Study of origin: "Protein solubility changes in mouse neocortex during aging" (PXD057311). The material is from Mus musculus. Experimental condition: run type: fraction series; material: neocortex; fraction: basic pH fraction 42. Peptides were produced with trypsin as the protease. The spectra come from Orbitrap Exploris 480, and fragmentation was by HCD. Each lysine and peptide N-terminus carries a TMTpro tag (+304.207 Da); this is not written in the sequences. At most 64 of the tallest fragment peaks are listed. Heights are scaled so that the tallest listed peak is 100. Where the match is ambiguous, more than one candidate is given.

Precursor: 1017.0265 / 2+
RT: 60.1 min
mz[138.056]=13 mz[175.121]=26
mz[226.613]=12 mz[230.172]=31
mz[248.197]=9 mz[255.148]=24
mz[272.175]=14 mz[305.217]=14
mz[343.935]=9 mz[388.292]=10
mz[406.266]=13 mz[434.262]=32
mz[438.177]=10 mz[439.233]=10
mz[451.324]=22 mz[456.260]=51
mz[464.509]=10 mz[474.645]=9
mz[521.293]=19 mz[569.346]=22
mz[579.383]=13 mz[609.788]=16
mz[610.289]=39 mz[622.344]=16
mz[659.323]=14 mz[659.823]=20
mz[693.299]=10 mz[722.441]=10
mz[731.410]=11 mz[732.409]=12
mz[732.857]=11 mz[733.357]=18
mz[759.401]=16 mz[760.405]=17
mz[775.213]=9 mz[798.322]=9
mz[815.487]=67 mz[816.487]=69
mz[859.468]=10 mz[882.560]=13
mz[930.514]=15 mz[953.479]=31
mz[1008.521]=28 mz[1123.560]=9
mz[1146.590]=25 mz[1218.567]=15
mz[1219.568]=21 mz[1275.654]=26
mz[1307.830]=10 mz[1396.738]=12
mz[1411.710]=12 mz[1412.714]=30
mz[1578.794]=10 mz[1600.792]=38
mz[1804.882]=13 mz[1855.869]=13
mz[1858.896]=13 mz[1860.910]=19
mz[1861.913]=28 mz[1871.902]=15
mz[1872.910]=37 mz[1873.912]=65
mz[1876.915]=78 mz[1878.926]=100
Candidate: ESTHQSEDVFLPSPR [0.99]
Mods: only the fixed ones
Elemental formula: C82[13C]7H138N22[15N]2O30
Monoisotopic mass: 2032.0186 Da
Precursor mass error: +9.7 ppm
Bonds covered: 12 of 14
Source protein: Rho GTPase-activating protein 5 (Arhgap5, P97393)
Protein's organism: Mus musculus
Marked peaks:
175.121: y1
255.148: y2-NH3
272.175: y2
305.217: tag ion
406.266: a1
434.262: b1
439.233: y4-NH3
456.260: y4
521.293: b2
569.346: y5
609.788: b8(2+)
622.344: b3
659.323: b9(2+)
659.823: b9(2+) M+1
731.410: a4
732.857: b10(2+)
733.357: b10(2+) M+1
759.401: b4
815.487: y7
816.487: y7 M+1
930.514: y8
1008.521: parent-NH3(2+)
1146.590: y10
1218.567: b8
1219.568: b8 M+1
1411.710: y12